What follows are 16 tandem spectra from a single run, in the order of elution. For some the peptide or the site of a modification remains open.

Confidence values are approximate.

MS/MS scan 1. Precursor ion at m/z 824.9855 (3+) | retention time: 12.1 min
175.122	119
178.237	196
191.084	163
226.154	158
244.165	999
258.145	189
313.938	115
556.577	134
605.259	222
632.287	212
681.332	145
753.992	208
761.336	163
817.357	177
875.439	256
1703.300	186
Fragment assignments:
- 244.165: y2
- 875.439: y8
- 605.259: b5
- 226.154: y2-18
- 191.084: a2
- 258.145: internal EK
Top candidate: MSEKETS(ph)S(ph)GEDQESESKAEPK (speculative, 20%) or MSEKET(ph)SS(ph)GEDQESESKAEPK (speculative, 5%) or MSEKET(ph)S(ph)SGEDQESESKAEPK (speculative, 5%)
The site of the modification is ambiguous.

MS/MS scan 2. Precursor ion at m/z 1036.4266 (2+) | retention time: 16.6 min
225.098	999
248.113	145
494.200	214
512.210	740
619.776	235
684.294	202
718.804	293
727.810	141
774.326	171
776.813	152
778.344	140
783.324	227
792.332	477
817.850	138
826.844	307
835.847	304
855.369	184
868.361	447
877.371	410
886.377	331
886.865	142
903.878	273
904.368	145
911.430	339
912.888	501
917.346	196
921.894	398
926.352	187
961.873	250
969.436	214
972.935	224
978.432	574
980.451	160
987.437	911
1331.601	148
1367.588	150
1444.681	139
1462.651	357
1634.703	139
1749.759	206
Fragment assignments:
- 225.098: b2
- 512.210: b5
- 911.430: b8
- 776.813: b13^2
- 1462.651: y13-98
- 1749.759: y16-98
- 494.200: b5-18
- 980.451: b9-98
- 619.776: b11-98^2
- 1367.588: b12-98
- 684.294: b12-98^2
- 727.810: b13-98^2
- 792.332: b14-98^2
- 835.847: b15-98^2
- 886.377: b16-98^2
- 926.352: b16-18^2
- 921.894: b17-98^2
- 961.873: b17-18^2
- 987.437: parent-98^2
Top candidate: HSATDKRDS(ph)EEESESTAL (firm, 98%)
Calculated monoisotopic mass: 2070.8379 Da
Organism: Mus musculus

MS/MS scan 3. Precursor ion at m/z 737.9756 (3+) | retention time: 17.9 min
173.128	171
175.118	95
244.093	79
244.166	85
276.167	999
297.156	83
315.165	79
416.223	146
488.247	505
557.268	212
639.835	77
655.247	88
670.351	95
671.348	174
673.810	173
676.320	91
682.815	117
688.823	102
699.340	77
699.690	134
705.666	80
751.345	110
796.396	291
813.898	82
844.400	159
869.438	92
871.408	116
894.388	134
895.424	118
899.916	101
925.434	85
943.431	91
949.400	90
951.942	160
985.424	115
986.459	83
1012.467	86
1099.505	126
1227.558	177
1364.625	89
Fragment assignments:
- 175.118: y1
- 276.167: y2
- 488.247: y4
- 655.247: y5
- 557.268: y5-98
- 670.351: y6-98
- 894.388: y8-98
- 673.810: b14-98^2
- 173.128: a2
- 297.156: internal QSV-18
- 315.165: internal QSV
Top candidate: LSQSVHHGASSEGS(ph)LS(ph)PDTR (speculative, 35%) or LSQSVHHGASS(ph)EGSLS(ph)PDTR (speculative, 20%) or LSQSVHHGAS(ph)SEGSLS(ph)PDTR (speculative, 10%) or LS(ph)QSVHHGASSEGSLS(ph)PDTR (speculative, 10%)
The site of the modification is ambiguous.

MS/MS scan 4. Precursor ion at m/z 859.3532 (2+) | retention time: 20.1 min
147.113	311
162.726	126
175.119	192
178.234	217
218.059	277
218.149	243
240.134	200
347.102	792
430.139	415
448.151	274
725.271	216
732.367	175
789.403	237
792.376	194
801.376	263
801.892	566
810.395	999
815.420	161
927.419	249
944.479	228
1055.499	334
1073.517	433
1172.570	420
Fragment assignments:
- 147.113: y1
- 218.149: y2
- 218.059: b2
- 347.102: b3
- 448.151: b4
- 1073.517: y10-98
- 1172.570: y11-98
- 430.139: b4-18
Top candidate: C(cam)GETVES(ph)GDEKDLAK (firm, 99%)
Calculated monoisotopic mass: 1716.6914 Da
Organism: Mus musculus

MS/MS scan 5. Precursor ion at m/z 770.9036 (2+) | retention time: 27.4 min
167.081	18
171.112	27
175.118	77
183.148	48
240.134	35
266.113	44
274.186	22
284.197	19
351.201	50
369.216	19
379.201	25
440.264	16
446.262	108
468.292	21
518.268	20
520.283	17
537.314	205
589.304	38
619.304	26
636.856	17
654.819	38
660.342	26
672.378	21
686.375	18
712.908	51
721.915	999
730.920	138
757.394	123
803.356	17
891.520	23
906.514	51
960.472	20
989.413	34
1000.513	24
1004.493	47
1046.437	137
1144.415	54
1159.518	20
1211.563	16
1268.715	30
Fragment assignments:
- 175.118: y1
- 440.264: y4
- 537.314: y5
- 891.520: y8
- 446.262: y8^2
- 171.112: b2
- 284.197: b3
- 1004.493: b10
- 520.283: y5-17
- 636.856: y13-98^2
- 672.378: y14-98^2
- 906.514: b10-98
- 1268.715: b14-98
- 721.915: parent-98^2
Top candidate: VALAAGS(ph)PTRPPPAR (firm, 99%)
Calculated monoisotopic mass: 1539.7923 Da
Organism: Mus musculus

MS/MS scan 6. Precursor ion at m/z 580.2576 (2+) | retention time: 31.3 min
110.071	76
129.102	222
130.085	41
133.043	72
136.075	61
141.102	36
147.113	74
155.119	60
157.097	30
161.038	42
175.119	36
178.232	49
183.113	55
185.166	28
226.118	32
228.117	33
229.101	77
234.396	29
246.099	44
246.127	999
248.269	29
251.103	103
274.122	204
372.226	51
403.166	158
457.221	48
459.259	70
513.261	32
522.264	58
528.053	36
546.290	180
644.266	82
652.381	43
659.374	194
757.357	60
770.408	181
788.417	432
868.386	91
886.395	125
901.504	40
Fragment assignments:
- 147.113: y1
- 644.266: y6
- 757.357: y7
- 886.395: y8
- 274.122: b2
- 403.166: b3
- 129.102: y1-18
- 130.085: y1-17
- 372.226: y4-98
- 459.259: y5-98
- 546.290: y6-98
- 659.374: y7-98
- 788.417: y8-98
- 868.386: y8-18
- 901.504: y9-98
- 133.043: a1
- 246.127: a2
Top candidate: C(cam)IELSSGS(ph)VK (fair, 70%) or C(cam)IELSS(ph)GSVK (speculative, 25%)
The site of the modification is ambiguous.
Organism: Mus musculus

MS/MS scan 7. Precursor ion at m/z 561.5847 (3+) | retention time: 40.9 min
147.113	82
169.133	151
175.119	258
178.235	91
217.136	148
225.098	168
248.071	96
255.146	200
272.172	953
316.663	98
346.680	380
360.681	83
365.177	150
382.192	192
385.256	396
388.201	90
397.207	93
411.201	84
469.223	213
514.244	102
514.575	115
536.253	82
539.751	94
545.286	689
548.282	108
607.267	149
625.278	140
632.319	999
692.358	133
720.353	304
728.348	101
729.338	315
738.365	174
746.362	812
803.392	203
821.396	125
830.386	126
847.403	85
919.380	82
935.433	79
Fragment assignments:
- 175.119: y1
- 272.172: y2
- 385.256: y3
- 545.286: y4
- 632.319: y5
- 316.663: y5^2
- 746.362: y6
- 847.403: y7
- 382.192: b3
- 469.223: b4
- 255.146: y2-17
- 728.348: y6-18
- 729.338: y6-17
- 830.386: y7-17
- 625.278: b6-98
- 738.365: b7-98
- 919.380: b8-18
- 217.136: a2
- 225.098: internal HS
- 248.071: internal SC(cam)
Top candidate: LMHSS(ph)SLTNSC(cam)IPR (tentative, 50%) or LMHSSS(ph)LTNSC(cam)IPR (tentative, 45%) or LMHS(ph)SSLTNSC(cam)IPR (speculative, 5%)
The site of the modification is ambiguous.
Organism: Mus musculus

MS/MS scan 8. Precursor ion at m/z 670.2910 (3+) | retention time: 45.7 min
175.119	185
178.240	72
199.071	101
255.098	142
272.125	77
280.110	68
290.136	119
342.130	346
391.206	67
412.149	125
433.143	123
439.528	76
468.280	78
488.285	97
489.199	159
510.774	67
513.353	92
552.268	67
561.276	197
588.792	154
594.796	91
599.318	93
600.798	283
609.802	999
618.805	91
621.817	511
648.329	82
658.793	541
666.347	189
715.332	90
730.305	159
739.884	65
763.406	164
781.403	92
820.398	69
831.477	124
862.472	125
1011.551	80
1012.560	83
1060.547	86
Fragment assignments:
- 175.119: y1
- 468.280: y3
- 781.403: y6
- 391.206: y6^2
- 658.793: y11^2
- 715.332: y12^2
- 433.143: b3
- 666.347: y5-18
- 763.406: y6-18
- 561.276: y10-98^2
- 609.802: y11-98^2
- 739.884: y13-98^2
- 255.098: b2-18
- 272.125: internal PSS
Top candidate: (ac)-TEC(cam)FLPPSSS(ph)PSEHRR (tentative, 60%) or (ac)-TEC(cam)FLPPS(ph)SSPSEHRR (speculative, 15%) or (ac)-TEC(cam)FLPPSS(ph)SPSEHRR (speculative, 15%)
The site of the modification is ambiguous.
Organism: Mus musculus

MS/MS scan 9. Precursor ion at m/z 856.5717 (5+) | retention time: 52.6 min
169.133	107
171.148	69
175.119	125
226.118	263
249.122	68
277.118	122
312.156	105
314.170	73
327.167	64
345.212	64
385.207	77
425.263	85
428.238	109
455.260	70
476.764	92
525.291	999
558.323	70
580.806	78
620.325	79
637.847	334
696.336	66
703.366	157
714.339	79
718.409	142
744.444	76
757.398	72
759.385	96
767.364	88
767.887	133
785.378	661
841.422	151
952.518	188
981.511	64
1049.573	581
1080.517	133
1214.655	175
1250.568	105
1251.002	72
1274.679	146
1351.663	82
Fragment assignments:
- 175.119: y1
- 425.263: y3
- 718.409: y6
- 428.238: y7^2
- 952.518: y8
- 476.764: y8^2
- 1049.573: y9
- 525.291: y9^2
- 1274.679: y11
- 637.847: y11^2
- 703.366: y12^2
- 767.887: y13^2
- 841.422: y14^2
- 714.339: b8
- 785.378: b9
- 580.806: y10-17^2
- 696.336: b8-18
- 767.364: b9-18
- 226.118: internal PQ
- 249.122: internal EF-28
- 277.118: internal EF
- 312.156: internal PVD
- 327.167: internal PASA
Top candidate: GSGEKPASAPVDDTES(ph)LHS(ph)QGEEEFEMPQPPHGHVLHR (tentative, 45%) or GSGEKPASAPVDDT(ph)ESLHS(ph)QGEEEFEMPQPPHGHVLHR (speculative, 25%) or GSGEKPASAPVDDT(ph)ES(ph)LHSQGEEEFEMPQPPHGHVLHR (speculative, 20%)
The site of the modification is ambiguous.

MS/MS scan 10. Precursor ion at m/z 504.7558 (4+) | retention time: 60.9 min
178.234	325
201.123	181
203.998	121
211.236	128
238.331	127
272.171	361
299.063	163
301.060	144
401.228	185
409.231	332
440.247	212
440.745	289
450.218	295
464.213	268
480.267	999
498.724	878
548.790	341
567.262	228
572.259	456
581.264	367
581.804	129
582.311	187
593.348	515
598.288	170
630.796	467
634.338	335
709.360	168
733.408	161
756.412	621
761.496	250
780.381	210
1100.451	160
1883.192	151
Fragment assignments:
- 272.171: y2
- 409.231: y3
- 480.267: y4
- 593.348: y5
- 756.412: y6
- 464.213: b7^2
- 581.264: b9^2
- 630.796: b10^2
- 498.724: b8-18^2
- 572.259: b9-18^2
- 581.804: b10-98^2
Top candidate: RRAS(ph)TQFSFVYLAHPR (tentative, 50%) or RRAST(ph)QFSFVYLAHPR (speculative, 35%) or RRASTQFS(ph)FVYLAHPR (speculative, 5%)
The site of the modification is ambiguous.
Organism: Mus musculus

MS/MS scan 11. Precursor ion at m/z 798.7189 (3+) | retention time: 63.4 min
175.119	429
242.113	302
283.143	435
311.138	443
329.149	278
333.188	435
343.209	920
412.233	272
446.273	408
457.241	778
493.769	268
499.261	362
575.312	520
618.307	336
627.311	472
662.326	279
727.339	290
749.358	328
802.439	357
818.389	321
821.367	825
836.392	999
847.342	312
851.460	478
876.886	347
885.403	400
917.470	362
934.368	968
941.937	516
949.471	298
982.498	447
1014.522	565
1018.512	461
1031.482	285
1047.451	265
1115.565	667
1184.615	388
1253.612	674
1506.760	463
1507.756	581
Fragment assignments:
- 175.119: y1
- 343.209: y3
- 847.342: y7
- 934.368: y8
- 1047.451: y9
- 662.326: b7
- 1184.615: b12
- 412.233: y4-98
- 499.261: y5-98
- 749.358: y7-98
- 836.392: y8-98
- 949.471: y9-98
- 1506.760: y14-98
- 242.113: internal PGS
- 329.149: internal PGSS
- 457.241: internal PGSSK
- 1507.756: y14-98 isotope
Top candidate: GLYPGSSKPSPIYISSYSS(ph)PAR (good, 85%)
Calculated monoisotopic mass: 2393.1304 Da
Organism: Mus musculus

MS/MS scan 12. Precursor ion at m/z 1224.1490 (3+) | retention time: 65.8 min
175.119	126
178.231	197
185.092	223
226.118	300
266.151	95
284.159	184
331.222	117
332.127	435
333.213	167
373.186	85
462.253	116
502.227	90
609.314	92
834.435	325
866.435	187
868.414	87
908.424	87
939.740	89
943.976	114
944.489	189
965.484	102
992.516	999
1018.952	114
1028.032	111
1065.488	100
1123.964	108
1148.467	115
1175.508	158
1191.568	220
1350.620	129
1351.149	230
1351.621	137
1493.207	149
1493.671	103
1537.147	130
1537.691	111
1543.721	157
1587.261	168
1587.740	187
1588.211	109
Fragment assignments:
- 333.213: y3
- 462.253: y4
- 609.314: y5
- 834.435: y7
- 965.484: y8
- 1191.568: y10
Top candidate: GPSSQEDESGGLEDS(ph)PDRGAC(cam)ST(ph)PEMPQFESVK (speculative, 10%) or GPS(ph)SQEDESGGLEDSPDRGAC(cam)ST(ph)PEMPQFESVK (speculative, 5%) or GPSS(ph)QEDESGGLEDSPDRGAC(cam)ST(ph)PEMPQFESVK (speculative, 5%) or GPS(ph)SQEDESGGLEDS(ph)PDRGAC(cam)STPEMPQFESVK (speculative, 5%)
The site of the modification is ambiguous.

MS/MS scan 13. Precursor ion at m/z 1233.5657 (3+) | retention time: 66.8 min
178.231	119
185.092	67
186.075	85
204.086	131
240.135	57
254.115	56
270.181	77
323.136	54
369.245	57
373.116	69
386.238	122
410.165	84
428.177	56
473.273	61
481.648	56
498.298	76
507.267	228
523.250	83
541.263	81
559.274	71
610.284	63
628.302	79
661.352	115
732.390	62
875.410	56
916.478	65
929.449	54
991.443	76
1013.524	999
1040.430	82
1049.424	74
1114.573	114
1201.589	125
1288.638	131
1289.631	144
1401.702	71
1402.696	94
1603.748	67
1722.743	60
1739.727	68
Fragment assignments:
- 386.238: y4
- 473.273: y5
- 661.352: y7
- 732.390: y8
- 916.478: y10
- 1013.524: y11
- 507.267: y11^2
- 1114.573: y12
- 1201.589: y13
- 1288.638: y14
- 1401.702: y15
- 270.181: b3
- 369.245: b4
- 498.298: b5
- 1739.727: b18
- 185.092: internal PS
- 240.135: internal AAP
- 541.263: internal PPSAST
- 559.274: internal PSSSSI
- 1289.631: y14 isotope
- 1402.696: y15 isotope
Top candidate: VGIVEPS(ph)SATSGDSDDAAPSSSSILSSTPPSASTSPAAK (speculative, 10%) or VGIVEPSS(ph)ATSGDSDDAAPSSSSILSSTPPSASTSPAAK (speculative, 10%) or VGIVEPSSATS(ph)GDSDDAAPSSSSILSSTPPSASTSPAAK (speculative, 10%) or VGIVEPSSATSGDS(ph)DDAAPSSSSILSSTPPSASTSPAAK (speculative, 10%)
The site of the modification is ambiguous.

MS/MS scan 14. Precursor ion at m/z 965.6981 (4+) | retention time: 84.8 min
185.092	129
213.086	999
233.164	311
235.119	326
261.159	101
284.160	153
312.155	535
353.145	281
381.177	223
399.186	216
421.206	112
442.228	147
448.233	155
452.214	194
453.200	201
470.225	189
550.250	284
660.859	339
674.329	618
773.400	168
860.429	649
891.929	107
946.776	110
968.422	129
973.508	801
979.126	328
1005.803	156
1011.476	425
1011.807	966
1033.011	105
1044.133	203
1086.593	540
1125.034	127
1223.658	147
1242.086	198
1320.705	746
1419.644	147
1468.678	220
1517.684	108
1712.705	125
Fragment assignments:
- 448.233: y3
- 674.329: y5
- 773.400: y6
- 860.429: y7
- 973.508: y8
- 1086.593: y9
- 1223.658: y10
- 1320.705: y11
- 660.859: y11^2
- 1033.011: y20^2
- 1044.133: y29^3
- 261.159: b2
- 1125.034: y22-98^2
- 1242.086: y24-98^2
- 1419.644: y27-98^2
- 233.164: a2
- 185.092: internal PD-28
- 213.086: internal PD
- 235.119: internal PH
- 284.160: internal SVP
- 312.155: internal PDV
- 399.186: internal PDVS
- 421.206: internal PPPE
- 453.200: internal PPEE
- 470.225: internal PDVSA
- 550.250: internal PPPEE
Top candidate: FLPDVSAPPPEEPHS(ph)DSEGAGSGAQPHLLSVPELC(cam)R (fair, 65%) or FLPDVSAPPPEEPHSDS(ph)EGAGSGAQPHLLSVPELC(cam)R (speculative, 10%) or FLPDVSAPPPEEPHSDSEGAGS(ph)GAQPHLLSVPELC(cam)R (speculative, 5%)
The site of the modification is ambiguous.
Organism: Mus musculus

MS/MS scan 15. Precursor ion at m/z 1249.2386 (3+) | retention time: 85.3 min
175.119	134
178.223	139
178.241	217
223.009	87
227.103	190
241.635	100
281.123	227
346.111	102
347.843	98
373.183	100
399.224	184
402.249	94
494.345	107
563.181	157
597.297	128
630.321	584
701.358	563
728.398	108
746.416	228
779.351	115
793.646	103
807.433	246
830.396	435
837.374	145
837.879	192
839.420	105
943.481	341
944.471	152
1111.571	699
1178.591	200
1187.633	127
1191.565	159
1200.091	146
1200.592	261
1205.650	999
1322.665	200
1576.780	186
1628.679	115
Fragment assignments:
- 175.119: y1
- 630.321: y5
- 701.358: y6
- 830.396: y7
- 943.481: y8
- 1111.571: y10
- 1322.665: y12
- 837.374: y15^2
- 728.398: b7
- 1200.592: b12
- 597.297: b6-18
- 227.103: internal PE
- 563.181: internal PSS(ph)PN
- 837.879: y15^2 isotope
Top candidate: GFPELALGTQDAGSEGAADDVAPSS(ph)PNPALEAPTQER (fair, 75%) or GFPELALGTQDAGSEGAADDVAPS(ph)SPNPALEAPTQER (speculative, 15%)
The site of the modification is ambiguous.

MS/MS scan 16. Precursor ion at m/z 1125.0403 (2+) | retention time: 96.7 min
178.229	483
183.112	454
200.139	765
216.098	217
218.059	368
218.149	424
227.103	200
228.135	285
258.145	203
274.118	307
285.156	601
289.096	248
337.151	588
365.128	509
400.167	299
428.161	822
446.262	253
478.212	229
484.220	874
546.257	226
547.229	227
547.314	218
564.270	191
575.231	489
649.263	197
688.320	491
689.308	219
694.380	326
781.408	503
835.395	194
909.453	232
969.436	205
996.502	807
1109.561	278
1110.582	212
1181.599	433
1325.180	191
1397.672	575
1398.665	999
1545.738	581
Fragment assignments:
- 218.149: y2
- 446.262: y4
- 547.314: y5
- 694.380: y6
- 781.408: y7
- 996.502: y9
- 1397.672: y13
- 228.135: b2
- 285.156: b3
- 428.161: b4-17
- 575.231: b5-17
- 688.320: b6-17
- 835.395: b7-17
- 200.139: a2
- 216.098: internal SQ
- 218.059: internal GC(cam)
- 289.096: internal GC(cam)A
- 365.128: internal GC(cam)F
- 478.212: internal GC(cam)FL
Top candidate: QVGC(cam)FLFGC(cam)AISQSFTDIAK (firm, 99%)
Calculated monoisotopic mass: 2248.0657 Da
Organism: Mus musculus

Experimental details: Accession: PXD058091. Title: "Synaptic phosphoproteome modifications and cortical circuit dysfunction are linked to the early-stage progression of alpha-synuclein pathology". Taxon: Mus musculus. Sample conditions: strain: C57; material: sensorimotor cortex homogenate; treatment: alpha-synuclein preformed fibrils; time: 3 months post-injection; extract: phosphopeptide enrichment (PolyMAC). The digestion used trypsin. Recorded with HCD fragmentation (instrument: Orbitrap Fusion Lumos).